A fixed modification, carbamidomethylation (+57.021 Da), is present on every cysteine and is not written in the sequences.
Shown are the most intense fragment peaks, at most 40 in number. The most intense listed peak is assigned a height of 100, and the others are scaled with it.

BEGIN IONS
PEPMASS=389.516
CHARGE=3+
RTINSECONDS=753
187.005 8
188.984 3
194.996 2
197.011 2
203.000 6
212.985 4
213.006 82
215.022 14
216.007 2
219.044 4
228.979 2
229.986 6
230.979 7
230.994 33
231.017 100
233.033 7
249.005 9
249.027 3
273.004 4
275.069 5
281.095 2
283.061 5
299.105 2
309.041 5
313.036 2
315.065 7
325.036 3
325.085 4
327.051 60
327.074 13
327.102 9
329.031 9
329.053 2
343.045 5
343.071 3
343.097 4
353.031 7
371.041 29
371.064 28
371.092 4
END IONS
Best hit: NVM[Oxidation]IDHEHR [25%]
Neutral mass: 1165.526 Da
Ion assignments: none made

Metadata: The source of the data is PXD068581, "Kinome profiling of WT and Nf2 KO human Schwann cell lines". The specimen is from Homo sapiens. Experimental condition: strain: hTERT ipn02.3 2lambda Schwann cell line; material: cultured Schwann cells; genotype: NF2 knockout; clone: NF2 knockout clone 3; medium: DMEM with 10% fetal bovine serum; extract: multiplexed kinase inhibitor bead (MIB) enrichment. Digestion was done with trypsin. Instrument and fragmentation method: Q Exactive HF, HCD.